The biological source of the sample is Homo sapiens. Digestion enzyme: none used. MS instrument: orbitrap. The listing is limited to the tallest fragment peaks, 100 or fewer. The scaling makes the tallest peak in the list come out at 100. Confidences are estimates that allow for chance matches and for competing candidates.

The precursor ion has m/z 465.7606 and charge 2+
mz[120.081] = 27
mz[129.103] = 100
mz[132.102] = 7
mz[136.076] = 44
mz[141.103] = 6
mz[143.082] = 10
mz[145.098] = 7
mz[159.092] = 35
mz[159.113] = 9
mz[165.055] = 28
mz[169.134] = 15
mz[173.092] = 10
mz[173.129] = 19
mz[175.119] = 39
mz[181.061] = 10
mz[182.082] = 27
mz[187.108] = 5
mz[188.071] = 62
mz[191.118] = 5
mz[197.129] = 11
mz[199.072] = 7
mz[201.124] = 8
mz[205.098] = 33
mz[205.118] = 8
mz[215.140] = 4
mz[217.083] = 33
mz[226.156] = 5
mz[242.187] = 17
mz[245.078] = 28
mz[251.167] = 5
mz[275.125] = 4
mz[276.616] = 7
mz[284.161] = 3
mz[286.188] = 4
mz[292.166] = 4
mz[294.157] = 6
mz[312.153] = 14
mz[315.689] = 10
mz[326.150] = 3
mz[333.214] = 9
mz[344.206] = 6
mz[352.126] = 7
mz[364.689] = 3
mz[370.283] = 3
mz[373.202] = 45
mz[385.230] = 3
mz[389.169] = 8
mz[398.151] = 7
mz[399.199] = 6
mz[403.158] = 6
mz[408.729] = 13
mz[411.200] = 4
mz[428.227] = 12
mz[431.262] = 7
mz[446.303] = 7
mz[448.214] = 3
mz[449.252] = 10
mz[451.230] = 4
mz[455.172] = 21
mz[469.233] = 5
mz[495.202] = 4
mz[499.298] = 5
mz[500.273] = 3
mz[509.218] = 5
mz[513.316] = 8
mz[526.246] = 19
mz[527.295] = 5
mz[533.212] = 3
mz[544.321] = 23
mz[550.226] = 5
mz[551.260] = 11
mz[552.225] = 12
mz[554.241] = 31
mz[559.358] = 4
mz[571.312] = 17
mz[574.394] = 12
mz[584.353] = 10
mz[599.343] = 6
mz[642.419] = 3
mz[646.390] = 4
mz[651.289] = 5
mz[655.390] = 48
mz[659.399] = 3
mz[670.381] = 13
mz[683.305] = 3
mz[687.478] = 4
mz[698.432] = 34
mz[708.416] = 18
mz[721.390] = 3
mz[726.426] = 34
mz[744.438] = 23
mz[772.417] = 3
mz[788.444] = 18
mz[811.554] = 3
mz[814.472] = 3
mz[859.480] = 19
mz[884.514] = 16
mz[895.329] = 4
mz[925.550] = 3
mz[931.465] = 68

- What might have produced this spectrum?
  AAERVKAW, 99%

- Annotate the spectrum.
  205.098,y(1)
659.399,y(5)
788.444,y(6)
859.480,y(7)
143.082,b(2)
428.227,b(4)
527.295,b(5)
655.390,b(6)
726.426,b(7)
411.200,b(4)-NH3
708.416,b(7)-H2O
499.298,a(5)
698.432,a(7)
159.092,imm. W